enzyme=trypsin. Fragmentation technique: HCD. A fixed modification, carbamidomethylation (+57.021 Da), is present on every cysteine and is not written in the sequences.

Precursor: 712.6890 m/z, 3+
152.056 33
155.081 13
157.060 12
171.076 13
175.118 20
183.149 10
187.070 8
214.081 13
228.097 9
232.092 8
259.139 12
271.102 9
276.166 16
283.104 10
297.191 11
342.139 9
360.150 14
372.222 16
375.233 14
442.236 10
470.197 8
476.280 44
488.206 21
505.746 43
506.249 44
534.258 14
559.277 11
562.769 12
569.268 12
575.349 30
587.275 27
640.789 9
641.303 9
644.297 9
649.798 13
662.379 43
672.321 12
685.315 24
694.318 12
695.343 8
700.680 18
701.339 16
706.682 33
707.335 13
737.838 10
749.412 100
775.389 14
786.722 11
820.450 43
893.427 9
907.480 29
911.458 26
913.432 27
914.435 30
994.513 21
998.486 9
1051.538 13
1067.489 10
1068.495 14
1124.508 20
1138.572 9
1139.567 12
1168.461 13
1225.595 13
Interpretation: SGSGAQVGGPISSGSSASSVTVTR
Reliability: 99%
Precursor mass error: -0.1 ppm
Intensity explained: 57%
Cleavages seen: 18 of 23
Neutral mass: 2135.045 Da
Specificity: one end was not made by the enzyme
Labelled peaks:
m/z 749.41: y7
m/z 476.28: y4
m/z 662.38: y6
m/z 820.45: y8
m/z 706.68: precursor-H2O 3+
m/z 575.35: y5
m/z 907.48: y9
m/z 587.28: b7
m/z 911.46: b11
m/z 488.21: b6
m/z 994.51: y10
m/z 175.12: y1
m/z 276.17: y2
m/z 360.15: b5
m/z 375.23: y3
m/z 775.39: y17 2+
m/z 1068.50: b13-NH3
m/z 1225.60: y13
m/z 214.08: b3-H2O
m/z 155.08: internal GP
m/z 1051.54: y11
m/z 1139.57: y12 13C
m/z 259.14: y2-NH3
m/z 569.27: b7-H2O
m/z 559.28: a7
m/z 998.49: b12
m/z 1138.57: y12
m/z 342.14: b5-H2O
m/z 271.10: b4-H2O
m/z 644.30: b8
m/z 470.20: b6-H2O
m/z 232.09: b3